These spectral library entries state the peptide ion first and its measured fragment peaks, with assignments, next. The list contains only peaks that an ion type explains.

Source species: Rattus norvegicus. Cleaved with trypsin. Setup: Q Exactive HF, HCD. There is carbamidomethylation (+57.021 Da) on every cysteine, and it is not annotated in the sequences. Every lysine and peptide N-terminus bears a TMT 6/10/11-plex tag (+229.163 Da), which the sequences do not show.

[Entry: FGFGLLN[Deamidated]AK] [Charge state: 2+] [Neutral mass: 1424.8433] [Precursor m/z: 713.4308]
         m/z       height          Ion
     120.081           46   immonium F
     230.171          100   intact tag
     349.245            8           a1
     376.276           39           y1
     377.234           12           b1
     430.290            7       y2-NH3
     447.314           45           y2
     545.314           11       y3-NH3
     562.343           13           y3
     751.436            8           b5
     845.530            7           y6
     979.547           23           b7
    1049.617           10           y8
Confidence in the match: 0.99

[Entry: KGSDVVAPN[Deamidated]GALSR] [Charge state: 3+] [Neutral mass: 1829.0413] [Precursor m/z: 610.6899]
         m/z       height          Ion
     175.120           23           y1
     230.170          100   intact tag
     423.760           68         b4++
     473.299           44         b5++
     503.295           40           y5
     522.826           29         b6++
     558.346           37         b7++
     618.321           19           y6
     664.388           13         b9++
     664.892           14    b9++ iso1
     715.374           32           y7
     786.415           13           y8
     984.554           11          y10
Confidence in the match: 0.99